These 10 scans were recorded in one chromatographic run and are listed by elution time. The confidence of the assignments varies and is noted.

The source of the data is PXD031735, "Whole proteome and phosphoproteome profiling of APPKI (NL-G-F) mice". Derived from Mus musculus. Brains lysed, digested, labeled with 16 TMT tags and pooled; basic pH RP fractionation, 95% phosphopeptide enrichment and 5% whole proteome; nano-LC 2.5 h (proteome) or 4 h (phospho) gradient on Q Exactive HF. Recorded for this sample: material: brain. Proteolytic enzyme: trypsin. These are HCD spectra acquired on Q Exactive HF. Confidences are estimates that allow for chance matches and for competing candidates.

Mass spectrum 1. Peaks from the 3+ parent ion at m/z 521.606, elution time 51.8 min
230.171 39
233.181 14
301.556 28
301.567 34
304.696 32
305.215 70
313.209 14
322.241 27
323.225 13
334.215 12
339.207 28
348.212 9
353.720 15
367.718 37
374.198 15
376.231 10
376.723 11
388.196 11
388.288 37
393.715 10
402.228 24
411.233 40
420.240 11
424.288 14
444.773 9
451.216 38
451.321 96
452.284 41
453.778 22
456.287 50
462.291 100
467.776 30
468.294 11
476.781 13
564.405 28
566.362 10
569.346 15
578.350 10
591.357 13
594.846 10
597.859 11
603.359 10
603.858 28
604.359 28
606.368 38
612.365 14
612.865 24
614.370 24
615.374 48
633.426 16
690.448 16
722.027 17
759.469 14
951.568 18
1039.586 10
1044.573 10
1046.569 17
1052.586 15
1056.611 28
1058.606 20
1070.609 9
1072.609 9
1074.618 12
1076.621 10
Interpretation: [+304.2071]-FRS[+79.9663]GS[+79.9663]LK[+304.2071] (95%)
Bond coverage: 5 of 6
Order not shown by the fragments: G4-S5
Fragment annotation: 451.321: y1, 564.405: y2, 452.284: b1, 304.696: b2++, 388.196: b3++, 633.426: y3-H3PO4, 690.448: y4-H3PO4, 591.357: b2-NH3, 339.207: b3-H3PO4++, 367.718: b4-H3PO4++, 451.216: b5-H3PO4++, 424.288: a1, 305.215: intact tag

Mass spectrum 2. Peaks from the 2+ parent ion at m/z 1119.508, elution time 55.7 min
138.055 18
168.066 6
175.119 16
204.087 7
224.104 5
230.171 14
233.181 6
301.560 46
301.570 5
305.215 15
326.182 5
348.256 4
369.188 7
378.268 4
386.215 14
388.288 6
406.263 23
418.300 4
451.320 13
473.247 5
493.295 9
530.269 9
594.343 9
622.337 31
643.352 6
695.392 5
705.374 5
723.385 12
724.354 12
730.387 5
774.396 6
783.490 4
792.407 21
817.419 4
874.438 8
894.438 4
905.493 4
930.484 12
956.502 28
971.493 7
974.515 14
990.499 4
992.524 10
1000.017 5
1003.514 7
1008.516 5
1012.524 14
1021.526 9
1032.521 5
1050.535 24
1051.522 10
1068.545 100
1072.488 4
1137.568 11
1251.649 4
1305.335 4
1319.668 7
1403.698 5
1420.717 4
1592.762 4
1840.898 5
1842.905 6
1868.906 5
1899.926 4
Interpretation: [+304.2071]-TSETS[+79.9663]IS[+79.9663]PPGSSIGSPNR (95%)
Bond coverage: 14 of 17
Protein: Actin-binding LIM protein 3 (Ablim3, Q69ZX8)
Order not shown by the fragments: S5-S7, P16-N17
Fragment annotation: 175.119: y1, 386.215: y3, 473.247: y4, 530.269: y5, 643.352: y6, 730.387: y7, 817.419: y8, 874.438: y9, 971.493: y10, 1068.545: y11, 406.263: b1, 493.295: b2, 622.337: b3, 723.385: b4, 369.188: y3-NH3, 1050.535: y11-H2O, 1051.522: y11-NH3, 1137.568: y12-H3PO4, 705.374: b4-H2O, 792.407: b5-H3PO4, 905.493: b6-H3PO4, 1072.488: b7-H3PO4, 378.268: a1, 594.343: a3, 695.392: a4, 305.215: intact tag

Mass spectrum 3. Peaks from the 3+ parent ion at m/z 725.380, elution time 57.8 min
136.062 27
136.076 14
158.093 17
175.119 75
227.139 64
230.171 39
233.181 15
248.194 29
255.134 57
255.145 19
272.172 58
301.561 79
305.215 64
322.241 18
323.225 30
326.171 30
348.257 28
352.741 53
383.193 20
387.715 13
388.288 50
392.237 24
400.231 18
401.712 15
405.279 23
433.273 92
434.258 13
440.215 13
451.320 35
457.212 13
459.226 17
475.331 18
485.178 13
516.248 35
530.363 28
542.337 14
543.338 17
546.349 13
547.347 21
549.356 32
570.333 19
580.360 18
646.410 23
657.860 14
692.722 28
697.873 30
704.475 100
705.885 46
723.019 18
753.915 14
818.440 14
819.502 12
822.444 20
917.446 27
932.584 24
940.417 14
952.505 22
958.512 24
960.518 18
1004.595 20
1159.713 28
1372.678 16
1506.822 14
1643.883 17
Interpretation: [+304.2071]-QHS[+79.9663]YDNILDK[+304.2071]PR (99%)
Bond coverage: 8 of 11
Protein: Glutamate receptor ionotropic, NMDA 2A (Grin2a, P35436)
Order not shown by the fragments: S3-D5, N6-I7
Fragment annotation: 175.119: y1, 272.172: y2, 704.475: y3, 352.741: y3++, 819.502: y4, 932.584: y5, 1159.713: y7, 580.360: y7++, 433.273: b1, 570.333: b2, 158.093: y1-NH3, 255.145: y2-NH3, 1506.822: y10-H3PO4, 753.915: y10-H3PO4++, 1643.883: y11-H3PO4, 822.444: y11-H3PO4++, 401.712: b4-H3PO4++, 917.446: b5-H3PO4, 459.226: b5-H3PO4++, 516.248: b6-H3PO4++, 1372.678: b9-H3PO4, 405.279: a1, 542.337: a2, 692.722: precursor-H3PO4+++, 530.363: K[+304.2071]P internal, 136.076: imm. Y, 305.215: intact tag

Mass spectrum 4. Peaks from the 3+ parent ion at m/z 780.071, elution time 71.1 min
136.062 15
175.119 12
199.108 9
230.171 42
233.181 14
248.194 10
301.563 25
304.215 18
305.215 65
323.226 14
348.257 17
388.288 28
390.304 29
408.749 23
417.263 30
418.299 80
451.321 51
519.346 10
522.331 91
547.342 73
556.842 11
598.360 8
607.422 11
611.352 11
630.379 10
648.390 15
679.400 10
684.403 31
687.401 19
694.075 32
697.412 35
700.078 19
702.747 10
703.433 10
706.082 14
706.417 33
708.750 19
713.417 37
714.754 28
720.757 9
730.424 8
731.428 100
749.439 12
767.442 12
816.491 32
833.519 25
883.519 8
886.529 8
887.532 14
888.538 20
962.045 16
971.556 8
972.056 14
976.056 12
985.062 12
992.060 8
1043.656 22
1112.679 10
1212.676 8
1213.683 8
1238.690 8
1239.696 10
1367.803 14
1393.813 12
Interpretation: [+304.2071]-LETT[+79.9663]PTTS[+79.9663]PLPERK[+304.2071] (80%) or [+304.2071]-LETTPTT[+79.9663]S[+79.9663]PLPERK[+304.2071] (10%) or [+304.2071]-LETTPT[+79.9663]TS[+79.9663]PLPERK[+304.2071] (5%)
Protein: Leucine-rich repeat-containing protein 7 (Lrrc7, Q80TE7)
Fragment annotation (first sequence): 451.321: y1, 607.422: y2, 304.215: y2++, 833.519: y4, 417.263: y4++, 1043.656: y6, 522.331: y6++, 418.299: b1, 547.342: b2, 648.390: b3, 816.491: y4-NH3, 408.749: y4-NH3++, 1112.679: y7-H3PO4, 556.842: y7-H3PO4++, 706.417: y10-H3PO4++, 630.379: b3-H2O, 731.428: b4-H3PO4, 390.304: a1, 519.346: a2, 199.108: PT internal, 305.215: intact tag

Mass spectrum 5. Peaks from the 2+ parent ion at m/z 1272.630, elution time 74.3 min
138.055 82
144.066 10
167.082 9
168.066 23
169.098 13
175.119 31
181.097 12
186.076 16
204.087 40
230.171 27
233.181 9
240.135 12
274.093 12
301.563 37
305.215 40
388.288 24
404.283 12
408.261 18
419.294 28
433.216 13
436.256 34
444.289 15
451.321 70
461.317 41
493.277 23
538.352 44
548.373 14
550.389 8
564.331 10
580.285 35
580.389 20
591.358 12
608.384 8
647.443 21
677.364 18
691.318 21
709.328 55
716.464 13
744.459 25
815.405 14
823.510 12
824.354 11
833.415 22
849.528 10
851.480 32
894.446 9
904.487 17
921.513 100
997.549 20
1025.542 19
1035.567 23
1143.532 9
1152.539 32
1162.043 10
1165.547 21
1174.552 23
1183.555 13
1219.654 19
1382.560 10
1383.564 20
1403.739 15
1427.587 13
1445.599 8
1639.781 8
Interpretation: [+304.2071]-MGPSSS[+79.9663]PIPSPSPSPTDSK[+304.2071] (70%) or [+304.2071]-MGPSS[+79.9663]SPIPSPSPSPTDSK[+304.2071] (30%)
Protein: Protein kinase C gamma type (Prkcg, P63318)
Fragment annotation (first sequence): 451.321: y1, 538.352: y2, 851.480: y5, 1035.567: y7, 1219.654: y9, 1403.739: y11, 436.256: b1, 493.277: b2, 677.364: b4, 833.415: b6-H3PO4, 408.261: a1, 305.215: intact tag

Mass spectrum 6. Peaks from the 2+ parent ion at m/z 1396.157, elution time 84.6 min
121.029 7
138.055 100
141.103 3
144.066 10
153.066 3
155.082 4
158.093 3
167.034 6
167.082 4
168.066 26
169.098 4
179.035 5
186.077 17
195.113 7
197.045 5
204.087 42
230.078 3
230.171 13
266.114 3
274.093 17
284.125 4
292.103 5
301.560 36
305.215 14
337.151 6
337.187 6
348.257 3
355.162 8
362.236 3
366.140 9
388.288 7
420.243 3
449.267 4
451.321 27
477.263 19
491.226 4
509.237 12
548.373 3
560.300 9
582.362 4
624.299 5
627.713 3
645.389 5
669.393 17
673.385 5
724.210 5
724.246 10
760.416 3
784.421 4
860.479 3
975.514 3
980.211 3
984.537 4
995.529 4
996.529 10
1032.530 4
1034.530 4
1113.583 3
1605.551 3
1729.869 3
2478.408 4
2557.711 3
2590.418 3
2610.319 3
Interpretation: [+304.2071]-GDM[+15.9949]ISQSGLS[+79.9663]NSTESLDSMK[+304.2071] (25%) or [+304.2071]-GDM[+15.9949]ISQSGLSNS[+79.9663]TESLDSMK[+304.2071] (20%) or [+304.2071]-GDM[+15.9949]IS[+79.9663]QSGLSNSTESLDSMK[+304.2071] (15%) or [+304.2071]-GDM[+15.9949]ISQSGLSNST[+79.9663]ESLDSMK[+304.2071] (15%) or something else (25%)
Fragment annotation (first sequence): 451.321: y1, 582.362: y2, 669.393: y3, 784.421: y4, 984.537: y6, 1113.583: y7, 362.236: b1, 477.263: b2, 624.299: b3, 560.300: b3-CH4SO, 673.385: b4-CH4SO, 760.416: b5-CH4SO, 975.514: b7-CH4SO, 1032.530: b8-CH4SO, 449.267: a2, 305.215: intact tag

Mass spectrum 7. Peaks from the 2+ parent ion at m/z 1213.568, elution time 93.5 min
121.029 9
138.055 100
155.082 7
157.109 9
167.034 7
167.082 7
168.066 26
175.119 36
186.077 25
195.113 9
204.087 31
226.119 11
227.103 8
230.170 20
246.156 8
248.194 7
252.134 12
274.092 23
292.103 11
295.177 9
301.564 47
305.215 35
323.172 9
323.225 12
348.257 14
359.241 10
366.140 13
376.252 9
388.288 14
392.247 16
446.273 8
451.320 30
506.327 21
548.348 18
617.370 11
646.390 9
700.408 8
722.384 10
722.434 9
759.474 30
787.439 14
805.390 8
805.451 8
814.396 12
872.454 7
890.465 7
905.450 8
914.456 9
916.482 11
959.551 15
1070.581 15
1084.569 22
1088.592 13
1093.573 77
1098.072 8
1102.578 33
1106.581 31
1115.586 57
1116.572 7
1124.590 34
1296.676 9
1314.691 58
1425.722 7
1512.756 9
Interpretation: [+304.2071]-SRS[+79.9663]TS[+79.9663]EPEEAELSLSLAR (80%) or [+304.2071]-SRST[+79.9663]S[+79.9663]EPEEAELSLSLAR (15%)
Protein: LysM and putative peptidoglycan-binding domain-containing protein 2 (Lysmd2, Q9D7V2)
Fragment annotation (first sequence): 175.119: y1, 246.156: y2, 359.241: y3, 446.273: y4, 646.390: y6, 759.474: y7, 959.551: y9, 1088.592: y10, 1314.691: y12, 392.247: b1, 548.348: b2, 157.109: y1-H2O, 1070.581: y10-H2O, 1296.676: y12-H2O, 1425.722: y13-H2O, 1512.756: y14-H3PO4, 617.370: b3-H3PO4, 305.215: intact tag

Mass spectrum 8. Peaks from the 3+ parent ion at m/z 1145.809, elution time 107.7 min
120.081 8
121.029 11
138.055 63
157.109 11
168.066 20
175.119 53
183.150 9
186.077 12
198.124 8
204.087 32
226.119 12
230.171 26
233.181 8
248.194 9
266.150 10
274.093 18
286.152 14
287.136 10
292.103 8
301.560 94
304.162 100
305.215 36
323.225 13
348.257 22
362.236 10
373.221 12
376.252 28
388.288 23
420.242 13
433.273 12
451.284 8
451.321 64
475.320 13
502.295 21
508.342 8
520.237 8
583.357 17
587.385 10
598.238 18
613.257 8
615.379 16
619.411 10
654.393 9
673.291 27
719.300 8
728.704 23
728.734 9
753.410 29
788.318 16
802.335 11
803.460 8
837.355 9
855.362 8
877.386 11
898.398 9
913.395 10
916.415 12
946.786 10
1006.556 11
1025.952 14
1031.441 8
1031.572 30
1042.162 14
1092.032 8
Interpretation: no reliable match

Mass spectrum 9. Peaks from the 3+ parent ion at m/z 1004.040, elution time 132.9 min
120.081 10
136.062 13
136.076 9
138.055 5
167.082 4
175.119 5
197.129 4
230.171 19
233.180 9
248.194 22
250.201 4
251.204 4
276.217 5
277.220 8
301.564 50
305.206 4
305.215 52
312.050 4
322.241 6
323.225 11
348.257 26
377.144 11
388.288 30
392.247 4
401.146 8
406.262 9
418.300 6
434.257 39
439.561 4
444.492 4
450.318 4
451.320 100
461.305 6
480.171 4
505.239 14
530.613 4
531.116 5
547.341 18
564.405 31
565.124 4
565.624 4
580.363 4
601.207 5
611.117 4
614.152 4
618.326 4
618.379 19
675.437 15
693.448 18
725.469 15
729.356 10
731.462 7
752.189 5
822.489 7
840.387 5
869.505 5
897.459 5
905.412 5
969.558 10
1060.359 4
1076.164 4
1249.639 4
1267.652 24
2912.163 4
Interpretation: unidentified

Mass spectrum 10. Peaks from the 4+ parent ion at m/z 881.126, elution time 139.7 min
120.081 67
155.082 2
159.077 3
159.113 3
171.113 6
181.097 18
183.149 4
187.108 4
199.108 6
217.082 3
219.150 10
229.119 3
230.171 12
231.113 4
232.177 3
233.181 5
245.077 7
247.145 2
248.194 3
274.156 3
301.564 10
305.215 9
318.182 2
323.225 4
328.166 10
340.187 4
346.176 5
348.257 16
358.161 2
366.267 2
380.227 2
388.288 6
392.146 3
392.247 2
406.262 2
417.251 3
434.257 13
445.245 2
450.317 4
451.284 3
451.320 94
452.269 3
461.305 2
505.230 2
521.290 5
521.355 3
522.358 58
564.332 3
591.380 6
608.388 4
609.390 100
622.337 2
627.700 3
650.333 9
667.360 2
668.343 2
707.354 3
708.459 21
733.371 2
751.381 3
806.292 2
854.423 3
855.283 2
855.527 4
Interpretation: none found